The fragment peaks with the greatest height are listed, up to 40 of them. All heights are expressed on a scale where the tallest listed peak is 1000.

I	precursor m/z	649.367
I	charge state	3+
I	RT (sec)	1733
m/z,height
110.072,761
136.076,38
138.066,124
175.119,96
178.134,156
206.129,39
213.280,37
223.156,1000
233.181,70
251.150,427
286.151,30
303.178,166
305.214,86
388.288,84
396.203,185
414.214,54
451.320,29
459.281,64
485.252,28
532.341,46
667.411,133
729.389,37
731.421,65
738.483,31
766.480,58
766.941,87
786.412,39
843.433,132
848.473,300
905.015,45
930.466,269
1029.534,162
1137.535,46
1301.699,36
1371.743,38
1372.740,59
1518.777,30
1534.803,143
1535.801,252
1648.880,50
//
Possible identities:
1. HIYAK(tmtpro)VSGGPSLEQR, very strong, 99%
Formula: C80[13C]7H141N23[15N]2O25 | Calculated monoisotopic mass: 1945.0706 Da | Cleavages seen: 11 of 14 | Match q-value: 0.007 | Protein: Eukaryotic translation initiation factor 3 subunit L (EIF3L, Q9Y262) | Residues: 139-153 | Measured neutral mass: 1945.079 Da | Residues whose order the peaks leave open: P10-E13
Peak identities:
223.16: a_2
110.07: Imm-H
251.15: b_2
848.47: y_13++
930.47: y_9
396.20: b_3-H2O
303.18: y_2
1029.53: y_10
667.41: int YAK(tmtpro)
843.43: y_8
175.12: y_1
766.94: y_12++
305.21: tag ion
731.42: y_11++
459.28: b_5++
766.48: int YAK(tmtpro)V
414.21: b_3
905.02: y_14++
786.41: y_7
136.08: Imm-Y
729.39: y_6
286.15: y_2-NH3
485.25: b_4

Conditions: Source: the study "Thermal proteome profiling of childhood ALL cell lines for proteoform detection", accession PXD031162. Biological source: Homo sapiens. Thermal proteome profiling of 20 childhood B cell precursor acute lymphoblastic leukemia cell lines was used to detect functional proteoform groups from peptide melting curves and to link proteoform thermal stability to drug sensitivity. Each TMTpro 16-plex set combines eight heating temperatures (41–63 °C) of two cell lines and was deeply fractionated by HiRIEF before LC-MS/MS. Recorded for this sample: material: cells; health: childhood B cell precursor acute lymphoblastic leukemia; extract: soluble protein after heat treatment; fraction: 55. Proteolysis: trypsin. Acquisition: HCD on Q Exactive HF.